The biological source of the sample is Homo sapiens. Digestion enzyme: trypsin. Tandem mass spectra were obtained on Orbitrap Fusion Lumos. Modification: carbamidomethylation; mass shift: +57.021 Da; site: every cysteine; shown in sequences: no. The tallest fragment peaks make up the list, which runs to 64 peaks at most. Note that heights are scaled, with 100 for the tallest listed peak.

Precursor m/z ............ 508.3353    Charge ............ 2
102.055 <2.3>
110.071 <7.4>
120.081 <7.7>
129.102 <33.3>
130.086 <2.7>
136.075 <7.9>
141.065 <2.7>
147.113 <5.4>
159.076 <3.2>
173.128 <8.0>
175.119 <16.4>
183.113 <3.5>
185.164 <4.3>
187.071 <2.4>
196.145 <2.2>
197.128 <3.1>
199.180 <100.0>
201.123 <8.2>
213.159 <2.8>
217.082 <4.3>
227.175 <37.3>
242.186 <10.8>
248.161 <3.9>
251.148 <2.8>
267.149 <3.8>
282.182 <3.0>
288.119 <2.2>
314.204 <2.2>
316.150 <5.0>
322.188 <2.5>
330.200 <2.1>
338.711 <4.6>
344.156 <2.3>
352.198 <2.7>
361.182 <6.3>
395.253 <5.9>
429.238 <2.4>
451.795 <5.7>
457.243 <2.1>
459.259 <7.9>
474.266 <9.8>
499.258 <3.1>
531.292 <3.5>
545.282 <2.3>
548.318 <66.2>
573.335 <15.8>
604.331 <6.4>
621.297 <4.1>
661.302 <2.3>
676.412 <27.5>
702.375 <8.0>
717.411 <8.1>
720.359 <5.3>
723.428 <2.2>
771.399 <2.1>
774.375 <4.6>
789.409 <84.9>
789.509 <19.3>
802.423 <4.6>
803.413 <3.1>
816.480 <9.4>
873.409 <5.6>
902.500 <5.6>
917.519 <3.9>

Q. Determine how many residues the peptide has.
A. 8 residues in total.

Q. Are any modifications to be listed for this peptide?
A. No, there is none to report.

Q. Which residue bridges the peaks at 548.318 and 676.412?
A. Observed difference: 128.094. Matching residue: lysine (K). Residue mass: 128.095.

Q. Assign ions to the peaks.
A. y1 +R (175.12) | y4 +PYL (548.32) | y5 +K (676.41) | y5 2+ (338.71) | y6 2+ +I (395.25) | y7 2+ +I (451.80) | b2 +LI (227.18) | y4-NH3 (531.29) | y5-NH3 2+ (330.20) | a2 (199.18) | internal-IK (242.19) | Y immonium (136.08)

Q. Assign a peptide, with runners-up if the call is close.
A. LIIKPYLR
Est. probability: 0.95
Another precursor seems to contribute: LISEVIGER (2+, m/z 508.29): y3 (361.18) | y4 (474.27) | y5 (573.34) | y6 (702.38) | y7 (789.41)